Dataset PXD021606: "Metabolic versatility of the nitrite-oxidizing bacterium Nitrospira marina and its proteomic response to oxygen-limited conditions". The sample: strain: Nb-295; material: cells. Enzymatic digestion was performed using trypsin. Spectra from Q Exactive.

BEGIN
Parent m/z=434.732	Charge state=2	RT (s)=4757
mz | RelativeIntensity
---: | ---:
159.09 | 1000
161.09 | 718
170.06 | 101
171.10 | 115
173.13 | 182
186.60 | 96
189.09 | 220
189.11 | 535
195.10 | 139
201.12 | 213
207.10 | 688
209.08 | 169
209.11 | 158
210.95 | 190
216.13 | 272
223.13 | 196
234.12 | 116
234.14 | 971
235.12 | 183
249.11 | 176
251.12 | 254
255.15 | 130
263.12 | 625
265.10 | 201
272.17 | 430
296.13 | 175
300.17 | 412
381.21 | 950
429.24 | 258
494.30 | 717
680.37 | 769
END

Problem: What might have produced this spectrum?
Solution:
1) STWLFSK (confidence 0.95)

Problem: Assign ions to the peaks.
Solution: imm. W at 159.09; y2 at 234.14; y3 at 381.21; y5 at 680.37; a2 at 161.09; y4 at 494.30; int(WL-CO) at 272.17; int(WL) at 300.17; y2-H2O at 216.13; b2 at 189.09

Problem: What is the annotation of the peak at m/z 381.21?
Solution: The ion at m/z 381.21 is y3, corresponding to the last 3 residues (FSK), charge 1+.

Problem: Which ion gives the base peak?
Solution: The ion imm. W accounts for m/z 159.09: the immonium ion of tryptophan.